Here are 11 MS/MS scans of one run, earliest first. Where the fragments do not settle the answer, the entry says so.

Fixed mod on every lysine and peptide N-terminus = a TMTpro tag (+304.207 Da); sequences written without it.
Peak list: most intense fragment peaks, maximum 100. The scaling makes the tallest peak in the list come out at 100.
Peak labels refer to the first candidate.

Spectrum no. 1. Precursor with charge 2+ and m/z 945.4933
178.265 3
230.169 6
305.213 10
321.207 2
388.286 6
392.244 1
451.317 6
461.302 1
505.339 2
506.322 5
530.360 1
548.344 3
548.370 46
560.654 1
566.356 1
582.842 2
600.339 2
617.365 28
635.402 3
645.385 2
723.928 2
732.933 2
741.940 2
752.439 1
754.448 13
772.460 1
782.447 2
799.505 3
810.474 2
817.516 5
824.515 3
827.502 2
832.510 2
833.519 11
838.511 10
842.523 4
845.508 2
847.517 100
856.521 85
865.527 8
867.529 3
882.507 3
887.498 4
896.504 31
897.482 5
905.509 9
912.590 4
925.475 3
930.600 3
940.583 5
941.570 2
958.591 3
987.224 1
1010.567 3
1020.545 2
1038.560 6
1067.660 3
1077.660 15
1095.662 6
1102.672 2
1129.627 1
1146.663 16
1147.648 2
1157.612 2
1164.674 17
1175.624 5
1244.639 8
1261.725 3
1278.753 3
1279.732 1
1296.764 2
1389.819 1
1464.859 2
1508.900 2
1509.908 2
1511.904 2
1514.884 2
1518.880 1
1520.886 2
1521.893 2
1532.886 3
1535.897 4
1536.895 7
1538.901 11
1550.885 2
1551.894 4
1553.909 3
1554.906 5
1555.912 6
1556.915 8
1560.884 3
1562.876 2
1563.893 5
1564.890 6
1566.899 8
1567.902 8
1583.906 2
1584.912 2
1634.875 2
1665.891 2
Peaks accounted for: 548.370 = y2 | 896.504 = prec-98^2 | 617.365 = b3-98 | 754.448 = y4-98 | 305.213 = intact tag | 1244.639 = b8-98 | 451.317 = y1 | 1038.560 = b6 | 1175.624 = b7 | 940.583 = b6-98 | 897.482 = a5 | 548.344 = b2 | 1010.567 = a6 | 925.475 = b5 | 867.529 = y5-98 | 827.502 = b5-98 | 1020.545 = b6-18 | 1157.612 = b7-18 | 530.360 = y2-18 | 392.244 = b1
Candidates: {"SRS[Phospho]PIIHS[Phospho]PK": "95%"}

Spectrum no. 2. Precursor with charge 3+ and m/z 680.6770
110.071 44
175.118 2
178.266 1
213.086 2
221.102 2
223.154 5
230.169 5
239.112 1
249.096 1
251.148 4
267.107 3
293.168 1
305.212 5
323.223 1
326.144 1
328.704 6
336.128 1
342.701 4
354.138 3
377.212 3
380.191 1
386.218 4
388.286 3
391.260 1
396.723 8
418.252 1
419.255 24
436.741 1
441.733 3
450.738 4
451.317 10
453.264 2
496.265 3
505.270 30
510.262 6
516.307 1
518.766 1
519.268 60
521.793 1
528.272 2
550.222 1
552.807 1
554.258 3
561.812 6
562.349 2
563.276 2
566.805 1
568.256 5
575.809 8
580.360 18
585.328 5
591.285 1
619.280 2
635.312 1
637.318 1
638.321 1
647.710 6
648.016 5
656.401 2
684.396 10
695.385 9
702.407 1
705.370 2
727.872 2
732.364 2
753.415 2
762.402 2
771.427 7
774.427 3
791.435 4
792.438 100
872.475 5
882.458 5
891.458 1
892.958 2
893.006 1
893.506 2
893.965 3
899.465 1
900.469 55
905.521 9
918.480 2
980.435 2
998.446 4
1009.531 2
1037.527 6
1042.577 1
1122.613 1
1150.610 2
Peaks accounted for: 792.438 = y4 | 519.268 = b7-98^2 | 900.469 = b6-98 | 110.071 = immonium H | 419.255 = b1 | 580.360 = y2 | 451.317 = y1 | 684.396 = b4-98 | 695.385 = y3 | 905.521 = y5 | 396.723 = y4^2 | 575.809 = b8-98^2 | 771.427 = b5-98 | 1037.527 = b7-98 | 585.328 = b3-98 | 648.016 = prec-98^3 | 568.256 = b7^2 | 223.154 = internal-HL-28 | 305.212 = intact tag | 251.148 = internal-HL | 998.446 = b6 | 354.138 = internal-SEH | 774.427 = y4-18 | 267.107 = internal-EH | 1150.610 = b8-98 | 562.349 = y2-18 | 453.264 = y5^2 | 762.402 = y11-98^2 | 980.435 = b6-18 | 213.086 = internal-PD | 521.793 = y6^2 | 391.260 = a1 | 336.128 = internal-SEH-18 | 380.191 = internal-EHL | 239.112 = internal-EH-28 | 249.096 = internal-EH-18 | 1042.577 = y6 | 516.307 = b2
Candidates: {"NPS[Phospho]VSEHLPDEK": "90%", "NPSVS[Phospho]EHLPDEK": "5%"}

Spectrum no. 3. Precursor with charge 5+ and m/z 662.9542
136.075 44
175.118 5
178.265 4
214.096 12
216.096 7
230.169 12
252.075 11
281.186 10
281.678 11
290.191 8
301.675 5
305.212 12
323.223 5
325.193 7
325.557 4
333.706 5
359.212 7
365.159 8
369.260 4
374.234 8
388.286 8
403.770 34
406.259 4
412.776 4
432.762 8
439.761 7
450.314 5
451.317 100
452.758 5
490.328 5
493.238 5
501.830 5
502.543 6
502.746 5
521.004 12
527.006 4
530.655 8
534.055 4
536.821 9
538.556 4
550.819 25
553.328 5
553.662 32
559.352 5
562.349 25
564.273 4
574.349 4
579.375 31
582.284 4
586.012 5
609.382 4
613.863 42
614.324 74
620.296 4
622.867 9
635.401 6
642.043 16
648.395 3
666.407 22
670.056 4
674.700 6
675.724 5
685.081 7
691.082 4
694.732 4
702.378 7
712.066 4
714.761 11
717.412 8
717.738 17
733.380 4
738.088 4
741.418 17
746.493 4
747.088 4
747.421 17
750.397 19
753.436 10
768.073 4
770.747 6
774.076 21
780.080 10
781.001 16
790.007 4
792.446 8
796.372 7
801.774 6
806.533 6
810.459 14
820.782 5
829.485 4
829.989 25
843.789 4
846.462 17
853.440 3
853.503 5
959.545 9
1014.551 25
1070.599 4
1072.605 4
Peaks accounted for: 451.317 = y1 | 136.075 = immonium Y | 403.770 = b2-98^2 | 579.375 = y2 | 550.819 = b4^2 | 562.349 = y2-17 | 829.989 = b7-98^2 | 666.407 = y3 | 810.459 = y5 | 305.212 = intact tag | 281.678 = y2-17^2 | 780.080 = b14^3 | 753.436 = y4 | 290.191 = y2^2 | 530.655 = b6^3 | 792.446 = y5-18 | 216.096 = internal-GSA | 325.193 = y3-17^2 | 806.533 = b2-98 | 674.700 = b10^3 | 452.758 = b2^2 | 501.830 = b4-98^2 | 333.706 = y3^2 | 369.260 = b1^2 | 746.493 = b6-98^2 | 853.440 = b16^3 | 648.395 = y3-18
Candidates: {"KS[Phospho]PVGKS[Phospho]PPATGSAYGSSQK": "85%", "KS[Phospho]PVGKSPPATGSAY[Phospho]GSSQK": "5%"}

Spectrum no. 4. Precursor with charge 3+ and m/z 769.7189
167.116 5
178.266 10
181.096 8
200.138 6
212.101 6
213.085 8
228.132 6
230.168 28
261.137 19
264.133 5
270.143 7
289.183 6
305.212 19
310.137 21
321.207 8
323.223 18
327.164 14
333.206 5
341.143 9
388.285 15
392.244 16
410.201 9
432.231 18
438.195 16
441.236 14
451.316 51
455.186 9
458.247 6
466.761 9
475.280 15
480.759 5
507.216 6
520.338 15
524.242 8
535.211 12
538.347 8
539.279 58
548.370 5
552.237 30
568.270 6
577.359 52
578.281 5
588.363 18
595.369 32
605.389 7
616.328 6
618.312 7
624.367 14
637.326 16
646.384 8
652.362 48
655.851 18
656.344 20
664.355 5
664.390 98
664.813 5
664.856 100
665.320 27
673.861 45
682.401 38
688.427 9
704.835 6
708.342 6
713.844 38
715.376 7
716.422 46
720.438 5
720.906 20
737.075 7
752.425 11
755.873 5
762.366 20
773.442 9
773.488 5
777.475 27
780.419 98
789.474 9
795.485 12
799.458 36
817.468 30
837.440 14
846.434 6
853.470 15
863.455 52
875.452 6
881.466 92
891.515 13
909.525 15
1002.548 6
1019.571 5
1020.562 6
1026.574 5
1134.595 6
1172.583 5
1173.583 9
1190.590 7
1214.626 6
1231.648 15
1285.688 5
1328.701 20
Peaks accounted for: 664.856 = y10-98^2 | 664.390 = y4-98 | 780.419 = b4 | 881.466 = b5 | 539.279 = b2 | 863.455 = b5-18 | 577.359 = y3-98 | 451.316 = y1 | 652.362 = b3 | 716.422 = b4-64 | 713.844 = y10^2 | 552.237 = internal-PPDQN | 817.468 = b5-64 | 777.475 = y5-98 | 665.320 = y9^2 | 310.137 = internal-PPD | 762.366 = y4 | 1328.701 = y10-98 | 305.212 = intact tag | 588.363 = b3-64 | 392.244 = b1 | 438.195 = internal-PPDQ | 853.470 = a5 | 475.280 = b2-64 | 520.338 = y2-98 | 1231.648 = y9-98 | 327.164 = internal-QTP | 624.367 = a3 | 891.515 = y6-98 | 752.425 = a4 | 341.143 = internal-PDQ | 455.186 = internal-PDQN | 213.085 = internal-PD | 715.376 = y11-98^2 | 618.312 = y2 | 1190.590 = b8 | 704.835 = y10-18^2 | 568.270 = internal-PDQNL | 228.132 = internal-NL | 289.183 = y3-98^2 | 616.328 = y9-98^2 | 875.452 = y5 | 1134.595 = y8-98 | 200.138 = internal-NL-28 | 1172.583 = b8-18 | 1019.571 = y7-98
Candidates: {"SM[Oxidation]LQTPPDQNLSGS[Phospho]K": "85%", "SM[Oxidation]LQTPPDQNLS[Phospho]GSK": "15%"}

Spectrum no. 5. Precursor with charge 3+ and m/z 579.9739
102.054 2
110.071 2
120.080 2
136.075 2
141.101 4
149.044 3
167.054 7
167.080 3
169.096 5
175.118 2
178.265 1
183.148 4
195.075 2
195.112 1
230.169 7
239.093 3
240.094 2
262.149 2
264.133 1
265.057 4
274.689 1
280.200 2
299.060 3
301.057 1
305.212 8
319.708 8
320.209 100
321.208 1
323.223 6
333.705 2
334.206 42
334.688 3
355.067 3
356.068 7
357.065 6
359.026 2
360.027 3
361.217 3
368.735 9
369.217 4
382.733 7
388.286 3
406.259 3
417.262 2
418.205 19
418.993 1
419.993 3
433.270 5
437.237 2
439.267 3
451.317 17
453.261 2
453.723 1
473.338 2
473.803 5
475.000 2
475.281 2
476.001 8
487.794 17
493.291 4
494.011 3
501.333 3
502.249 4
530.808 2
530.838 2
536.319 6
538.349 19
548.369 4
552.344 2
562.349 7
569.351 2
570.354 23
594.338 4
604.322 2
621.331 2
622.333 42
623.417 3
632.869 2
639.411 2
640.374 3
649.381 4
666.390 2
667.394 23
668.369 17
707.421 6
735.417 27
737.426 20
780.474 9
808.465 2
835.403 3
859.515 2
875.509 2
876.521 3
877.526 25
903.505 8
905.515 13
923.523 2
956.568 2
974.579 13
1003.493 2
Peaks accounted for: 622.333 = b3 | 735.417 = b4 | 737.426 = y7-98 | 418.205 = y7^2 | 905.515 = y9-98 | 305.212 = intact tag | 903.505 = b6 | 707.421 = a4 | 369.217 = y7-98^2 | 594.338 = a3 | 493.291 = b2 | 502.249 = y9^2 | 406.259 = b1 | 835.403 = y7 | 361.217 = y3 | 640.374 = y6-98 | 808.465 = y8-98 | 1003.493 = y9 | 175.118 = y1 | 875.509 = a6 | 604.322 = b3-18 | 453.261 = y9-98^2 | 262.149 = y2 | 102.054 = immonium E | 475.281 = b2-18 | 453.723 = y8^2
Candidates: {"TSEIPAPS[Phospho]PIVSR": "99%"}

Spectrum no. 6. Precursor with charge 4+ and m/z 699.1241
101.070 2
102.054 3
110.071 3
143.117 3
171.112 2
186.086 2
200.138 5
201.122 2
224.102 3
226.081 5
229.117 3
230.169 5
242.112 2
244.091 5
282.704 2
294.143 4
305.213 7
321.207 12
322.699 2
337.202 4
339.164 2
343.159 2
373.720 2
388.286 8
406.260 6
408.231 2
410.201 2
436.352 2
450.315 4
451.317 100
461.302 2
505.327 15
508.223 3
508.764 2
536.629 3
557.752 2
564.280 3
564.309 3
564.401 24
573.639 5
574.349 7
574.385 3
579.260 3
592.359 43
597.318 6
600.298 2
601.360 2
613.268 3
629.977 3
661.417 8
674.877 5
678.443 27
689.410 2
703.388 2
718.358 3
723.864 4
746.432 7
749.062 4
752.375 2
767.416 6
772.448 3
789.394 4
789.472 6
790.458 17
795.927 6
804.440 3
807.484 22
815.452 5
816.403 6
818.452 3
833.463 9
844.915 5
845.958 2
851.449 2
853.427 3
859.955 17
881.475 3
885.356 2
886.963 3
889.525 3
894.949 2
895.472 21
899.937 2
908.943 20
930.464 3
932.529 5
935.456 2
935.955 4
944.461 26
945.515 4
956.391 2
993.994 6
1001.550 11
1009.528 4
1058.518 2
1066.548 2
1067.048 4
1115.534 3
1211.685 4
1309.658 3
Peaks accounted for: 451.317 = y1 | 592.359 = b3 | 678.443 = y3 | 944.461 = b16^2 | 564.401 = y2 | 807.484 = y4 | 895.472 = b16-98^2 | 908.943 = b15^2 | 790.458 = y4-17 | 859.955 = b15-98^2 | 505.327 = b2 | 1001.550 = b8-98 | 833.463 = b6 | 661.417 = y3-17 | 305.213 = intact tag | 746.432 = b5 | 574.349 = b3-18 | 406.260 = b1 | 816.403 = b13^2 | 993.994 = b17^2 | 789.472 = y4-18 | 795.927 = b14-98^2 | 767.416 = b13-98^2 | 844.915 = b14^2 | 932.529 = b7 | 815.452 = b6-18 | 226.081 = internal-EN-18 | 674.877 = b11-98^2 | 244.091 = internal-EN | 935.955 = b16-17^2 | 723.864 = b11^2 | 1067.048 = b19-98^2 iso1 | 1211.685 = b10-98 | 1009.528 = b18-98^2 | 229.117 = internal-VE | 143.117 = internal-AV-28 | 110.071 = immonium H | 102.054 = immonium E | 889.525 = y5-17 | 1115.534 = b19^2 | 1309.658 = b10 | 224.102 = internal-SPG-18 | 899.937 = b15-18^2 | 186.086 = internal-GQ | 1066.548 = b19-98^2 | 171.112 = internal-AV | 282.704 = y2^2 | 1058.518 = b18^2 | 343.159 = internal-VEN | 689.410 = b4 | 935.456 = b16-18^2 | 703.388 = b12-98^2 | 201.122 = internal-VE-28 | 242.112 = internal-SPG | 101.070 = immonium Q | 752.375 = b12^2
Candidates: {"TVSPGSVS[Phospho]PIHGQGQAVENLK": "98%"}

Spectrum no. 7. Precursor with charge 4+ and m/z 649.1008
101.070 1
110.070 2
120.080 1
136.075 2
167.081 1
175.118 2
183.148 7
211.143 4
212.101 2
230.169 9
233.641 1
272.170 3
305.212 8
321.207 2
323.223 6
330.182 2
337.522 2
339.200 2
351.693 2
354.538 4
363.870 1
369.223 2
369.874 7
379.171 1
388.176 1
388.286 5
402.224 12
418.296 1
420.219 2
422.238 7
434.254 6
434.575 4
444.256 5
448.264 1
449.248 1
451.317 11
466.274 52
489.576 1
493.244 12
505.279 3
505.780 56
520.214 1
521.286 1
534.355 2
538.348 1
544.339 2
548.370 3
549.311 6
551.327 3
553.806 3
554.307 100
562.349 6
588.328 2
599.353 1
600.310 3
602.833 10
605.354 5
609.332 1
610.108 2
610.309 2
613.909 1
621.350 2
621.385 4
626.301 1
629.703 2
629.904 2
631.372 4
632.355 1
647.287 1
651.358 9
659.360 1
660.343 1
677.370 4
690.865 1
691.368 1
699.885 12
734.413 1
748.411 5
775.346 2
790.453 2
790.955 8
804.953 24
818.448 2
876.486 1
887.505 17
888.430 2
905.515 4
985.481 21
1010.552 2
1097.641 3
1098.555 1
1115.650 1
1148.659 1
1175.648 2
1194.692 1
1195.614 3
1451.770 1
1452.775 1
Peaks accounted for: 554.307 = b7^2 | 505.780 = b6^2 | 466.274 = y4 | 804.953 = b12^2 | 985.481 = y8 | 887.505 = y8-98 | 493.244 = y8^2 | 699.885 = b10^2 | 602.833 = b8^2 | 651.358 = b9^2 | 305.212 = intact tag | 183.148 = internal-PL-28 | 434.254 = b1 | 549.311 = y5-98 | 748.411 = b11^2 | 444.256 = y8-98^2 | 677.370 = y6-98 | 211.143 = internal-PL | 272.170 = y2 | 1097.641 = y10-98 | 1195.614 = y10 | 775.346 = y6 | 339.200 = internal-PLQ | 369.223 = y3 | 790.453 = y7-98 | 1010.552 = b6 | 888.430 = y7 | 175.118 = y1 | 1194.692 = y11-98 | 233.641 = y4^2 | 520.214 = internal-PLQT[Phospho] | 647.287 = y5 | 388.176 = y6^2 | 449.248 = y4-17 | 691.368 = b10-17^2 | 379.171 = y6-18^2 | 448.264 = y4-18 | 101.070 = immonium Q | 599.353 = internal-PPPPPL | 1098.555 = y9
Candidates: {"EPPRPEPPPPPLPLQT[Phospho]PPPR": "99%"}

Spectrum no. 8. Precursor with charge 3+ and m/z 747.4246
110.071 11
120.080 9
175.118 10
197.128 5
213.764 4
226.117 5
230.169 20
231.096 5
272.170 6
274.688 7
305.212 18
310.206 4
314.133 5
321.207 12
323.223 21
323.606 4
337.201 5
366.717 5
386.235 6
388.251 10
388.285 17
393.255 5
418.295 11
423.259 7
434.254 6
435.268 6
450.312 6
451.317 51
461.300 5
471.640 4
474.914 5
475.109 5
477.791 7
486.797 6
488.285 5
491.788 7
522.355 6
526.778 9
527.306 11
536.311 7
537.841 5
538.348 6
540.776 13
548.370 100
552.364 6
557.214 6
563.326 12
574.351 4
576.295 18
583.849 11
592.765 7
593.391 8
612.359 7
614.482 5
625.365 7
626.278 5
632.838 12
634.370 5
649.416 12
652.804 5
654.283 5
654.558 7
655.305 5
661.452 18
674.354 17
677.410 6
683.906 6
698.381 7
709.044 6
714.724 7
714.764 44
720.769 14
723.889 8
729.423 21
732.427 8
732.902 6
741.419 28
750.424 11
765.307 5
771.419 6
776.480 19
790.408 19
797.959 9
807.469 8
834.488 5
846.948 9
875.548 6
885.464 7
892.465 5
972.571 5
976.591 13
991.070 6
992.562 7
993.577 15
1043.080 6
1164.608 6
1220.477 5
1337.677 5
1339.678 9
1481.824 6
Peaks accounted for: 548.370 = y2 | 451.317 = y1 | 714.764 = prec-98^3 | 741.419 = prec-18^3 | 790.408 = b11^2 | 776.480 = y4 | 661.452 = y3 | 576.295 = b7^2 | 305.212 = intact tag | 674.354 = b9-18^2 | 540.776 = b6^2 | 976.591 = y6 | 632.838 = b8^2 | 110.071 = immonium H | 583.849 = b8-98^2 | 527.306 = b7-98^2 | 797.959 = b12-98^2 | 846.948 = b12^2 | 732.427 = b4-98 | 723.889 = b10-18^2 | 274.688 = y2^2 | 423.259 = b5-98^2 | 491.788 = b6-98^2 | 435.268 = internal-LHAL | 875.548 = y5 | 683.906 = b10-98^2 | 1481.824 = b11-98 | 634.370 = b9-98^2 | 366.717 = b4-98^2
Candidates: {"T[Phospho]RTSLHALTVDLPK": "65%", "TRTS[Phospho]LHALTVDLPK": "20%", "TRT[Phospho]SLHALTVDLPK": "10%"}

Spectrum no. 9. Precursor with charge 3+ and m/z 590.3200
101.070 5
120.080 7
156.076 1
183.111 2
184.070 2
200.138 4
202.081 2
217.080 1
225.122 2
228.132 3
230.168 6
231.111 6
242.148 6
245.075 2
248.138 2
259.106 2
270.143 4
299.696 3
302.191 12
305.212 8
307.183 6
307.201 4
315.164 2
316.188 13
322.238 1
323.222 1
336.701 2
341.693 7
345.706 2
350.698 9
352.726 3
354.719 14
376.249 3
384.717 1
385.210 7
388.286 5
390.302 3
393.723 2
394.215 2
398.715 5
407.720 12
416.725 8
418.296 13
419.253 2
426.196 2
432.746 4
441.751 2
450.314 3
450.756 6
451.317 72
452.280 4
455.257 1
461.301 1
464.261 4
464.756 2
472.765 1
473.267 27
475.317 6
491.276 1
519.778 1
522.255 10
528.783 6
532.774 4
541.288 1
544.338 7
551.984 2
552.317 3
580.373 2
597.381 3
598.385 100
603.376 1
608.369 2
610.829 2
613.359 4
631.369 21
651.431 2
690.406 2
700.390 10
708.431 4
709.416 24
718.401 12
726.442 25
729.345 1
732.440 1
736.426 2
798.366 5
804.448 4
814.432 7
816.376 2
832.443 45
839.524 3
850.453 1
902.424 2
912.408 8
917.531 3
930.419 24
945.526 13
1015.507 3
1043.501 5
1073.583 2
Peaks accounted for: 598.385 = y2 | 451.317 = y1 | 832.443 = b6-98 | 726.442 = y3 | 709.416 = y3-17 | 930.419 = b6 | 631.369 = b4-98 | 418.296 = b1 | 945.526 = b7-98 | 718.401 = b5-98 | 912.408 = b6-18 | 305.212 = intact tag | 120.080 = immonium F | 544.338 = b3-98 | 475.317 = b2 | 242.148 = internal-LQ | 798.366 = b5-18 | 101.070 = immonium Q | 1043.501 = b7 | 200.138 = internal-NL-28 | 708.431 = y3-18 | 299.696 = y2^2 | 390.302 = a1 | 228.132 = internal-NL | 839.524 = y4 | 1015.507 = a7 | 202.081 = internal-SN | 315.164 = internal-SNL | 580.373 = y2-18 | 816.376 = b5 | 1073.583 = b8-98 | 902.424 = a6 | 184.070 = internal-SN-18 | 729.345 = b4
Candidates: {"LGS[Phospho]SSNLQFK": "90%", "LGSS[Phospho]SNLQFK": "5%"}

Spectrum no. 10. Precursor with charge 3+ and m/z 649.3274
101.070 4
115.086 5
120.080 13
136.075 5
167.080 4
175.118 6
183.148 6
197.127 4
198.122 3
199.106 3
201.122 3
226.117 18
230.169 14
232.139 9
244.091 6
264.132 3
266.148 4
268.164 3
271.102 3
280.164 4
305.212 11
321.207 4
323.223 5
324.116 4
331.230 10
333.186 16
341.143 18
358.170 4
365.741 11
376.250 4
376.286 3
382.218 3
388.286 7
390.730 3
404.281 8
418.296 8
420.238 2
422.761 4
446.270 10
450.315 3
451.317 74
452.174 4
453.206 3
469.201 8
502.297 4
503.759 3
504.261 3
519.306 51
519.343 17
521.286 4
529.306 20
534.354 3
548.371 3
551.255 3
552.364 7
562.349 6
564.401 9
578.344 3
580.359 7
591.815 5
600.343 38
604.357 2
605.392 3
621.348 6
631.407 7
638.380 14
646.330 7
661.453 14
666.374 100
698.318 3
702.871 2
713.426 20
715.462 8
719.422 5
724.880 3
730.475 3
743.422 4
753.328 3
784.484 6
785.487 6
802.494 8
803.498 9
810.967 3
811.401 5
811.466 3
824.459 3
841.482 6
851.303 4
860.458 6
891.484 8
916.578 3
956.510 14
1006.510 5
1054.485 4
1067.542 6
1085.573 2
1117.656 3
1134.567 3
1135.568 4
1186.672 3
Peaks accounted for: 666.374 = b3 | 519.306 = b2 | 600.343 = y6-98 | 529.306 = y5-98 | 713.426 = y7-98 | 341.143 = internal-PQD | 226.117 = internal-PQ | 333.186 = y3 | 956.510 = y9-98 | 638.380 = a3 | 120.080 = immonium F | 305.212 = intact tag | 446.270 = y4 | 232.139 = y2 | 891.484 = b5 | 469.201 = internal-PQDQ | 404.281 = b1 | 841.482 = y8-98 | 175.118 = y1 | 244.091 = internal-QD | 1006.510 = b6 | 811.401 = y7 | 101.070 = immonium Q | 1054.485 = y9 | 1135.568 = b7 iso1 | 1134.567 = b7 | 698.318 = y6 | 198.122 = internal-PQ-28 | 376.286 = a1
Candidates: {"VDFPQDQLAT[Phospho]LTGR selected as M+1": "99%"}

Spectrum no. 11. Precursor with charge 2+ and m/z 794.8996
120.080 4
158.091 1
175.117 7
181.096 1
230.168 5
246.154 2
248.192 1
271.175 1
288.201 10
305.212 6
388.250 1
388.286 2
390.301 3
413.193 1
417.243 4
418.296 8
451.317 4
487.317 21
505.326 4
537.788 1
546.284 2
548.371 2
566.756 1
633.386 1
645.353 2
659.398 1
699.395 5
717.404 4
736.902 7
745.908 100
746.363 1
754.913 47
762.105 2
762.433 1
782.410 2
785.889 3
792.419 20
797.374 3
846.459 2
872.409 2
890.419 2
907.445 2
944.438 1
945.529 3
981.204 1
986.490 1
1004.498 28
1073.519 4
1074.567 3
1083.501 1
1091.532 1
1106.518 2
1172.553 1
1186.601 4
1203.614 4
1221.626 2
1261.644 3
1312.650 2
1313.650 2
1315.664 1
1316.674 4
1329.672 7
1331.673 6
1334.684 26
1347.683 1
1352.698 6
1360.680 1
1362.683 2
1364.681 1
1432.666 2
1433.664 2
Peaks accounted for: 745.908 = prec-98^2 | 1004.498 = y8 | 487.317 = b2-98 | 792.419 = y6 | 288.201 = y2 | 418.296 = b1 | 175.117 = y1 | 305.212 = intact tag | 699.395 = b4-98 | 1073.519 = y9-98 | 417.243 = y3 | 1203.614 = b8-98 | 120.080 = immonium F | 785.889 = prec-18^2 | 390.301 = a1 | 945.529 = b6-98 | 1074.567 = b7-98 | 797.374 = b4 | 890.419 = y7-17 | 546.284 = y4 | 645.353 = y5 | 846.459 = b5-98 | 907.445 = y7 | 944.438 = b5 | 158.091 = y1-17 | 271.175 = y2-17 | 986.490 = y8-18 | 1172.553 = b7
Candidates: {"LS[Phospho]PDFVEELR": "99%"}

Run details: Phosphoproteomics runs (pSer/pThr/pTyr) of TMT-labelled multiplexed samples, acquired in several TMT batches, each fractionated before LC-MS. Enzyme: trypsin. The spectra were recorded with HCD fragmentation.